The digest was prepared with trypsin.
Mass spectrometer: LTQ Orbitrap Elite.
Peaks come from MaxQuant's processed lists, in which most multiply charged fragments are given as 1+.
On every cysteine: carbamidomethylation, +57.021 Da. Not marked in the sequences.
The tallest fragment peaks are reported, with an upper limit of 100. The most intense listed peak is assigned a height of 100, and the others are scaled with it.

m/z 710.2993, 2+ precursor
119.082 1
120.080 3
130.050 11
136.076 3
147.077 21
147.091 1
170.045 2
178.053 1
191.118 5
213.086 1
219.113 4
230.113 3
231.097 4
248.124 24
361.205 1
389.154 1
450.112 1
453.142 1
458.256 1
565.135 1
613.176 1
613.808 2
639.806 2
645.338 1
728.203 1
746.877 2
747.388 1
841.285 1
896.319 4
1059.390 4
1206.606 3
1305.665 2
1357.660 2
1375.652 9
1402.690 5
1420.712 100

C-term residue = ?
Glutamine, written Q.

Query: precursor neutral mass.
Taking the proton mass 1.00728 off the m/z and then multiplying by 2 gives 1418.584 Da.

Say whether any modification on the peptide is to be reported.
Modifications to report: none.

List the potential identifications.
AFLDCCEYITQ
Conf.: near certain, 99%
Competing matches: none

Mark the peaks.
120.080	immonium F
130.050	y1-NH3+
136.076	immonium Y
147.077	y1+
191.118	a2+
219.113	b2+
230.113	y2-H2O+
231.097	y2-NH3+
248.124	y2+
361.205	y3+
450.112	CCE internal
453.142	CEY internal
565.135	DCCE internal
613.176	CCEY internal
896.319	b7+
1059.390	b8+